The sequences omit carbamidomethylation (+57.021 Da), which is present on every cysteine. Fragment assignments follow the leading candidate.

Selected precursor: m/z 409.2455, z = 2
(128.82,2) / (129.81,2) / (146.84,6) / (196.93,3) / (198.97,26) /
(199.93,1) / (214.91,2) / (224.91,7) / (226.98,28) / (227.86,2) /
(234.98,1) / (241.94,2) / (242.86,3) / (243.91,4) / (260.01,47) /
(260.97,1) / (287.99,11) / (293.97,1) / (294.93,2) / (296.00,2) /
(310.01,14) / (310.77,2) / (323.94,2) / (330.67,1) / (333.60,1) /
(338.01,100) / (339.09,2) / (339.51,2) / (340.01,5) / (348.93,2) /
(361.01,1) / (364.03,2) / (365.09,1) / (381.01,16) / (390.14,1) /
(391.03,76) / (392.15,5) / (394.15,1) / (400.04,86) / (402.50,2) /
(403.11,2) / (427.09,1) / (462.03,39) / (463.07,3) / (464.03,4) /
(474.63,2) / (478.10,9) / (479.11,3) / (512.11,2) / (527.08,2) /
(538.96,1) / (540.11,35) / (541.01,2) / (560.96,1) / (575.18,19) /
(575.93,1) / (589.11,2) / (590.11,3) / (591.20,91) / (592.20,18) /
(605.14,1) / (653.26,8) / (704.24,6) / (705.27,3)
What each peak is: 146.84 [y1] | 224.91 [b2-H2O] | 242.86 [b2] | 260.01 [y2] | 287.99 [y5++] | 338.01 [b3-H2O] | 391.03 [y3] | 392.15 [y3 isotope] | 400.04 [prec-H2O++] | 462.03 [y4] | 463.07 [y4 isotope] | 540.11 [b5-H2O] | 541.01 [b5-H2O isotope] | 575.18 [y5] | 653.26 [b6-H2O]
Top hit: ELLAMLK (0.95)
Error: -1.8 ppm
Intensity explained: 61%
Bond coverage: 5 of 6
Precursor neutral mass: 816.476 Da

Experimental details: The sample originates from Rhizobium cf. leguminosarum. Sample details: material: whole cell lysate; treatment: sulfoquinovose. Proteins were proteolysed with trypsin. Instrument: LTQ Orbitrap Elite, CID. Fragment tolerance: 0.5 m/z.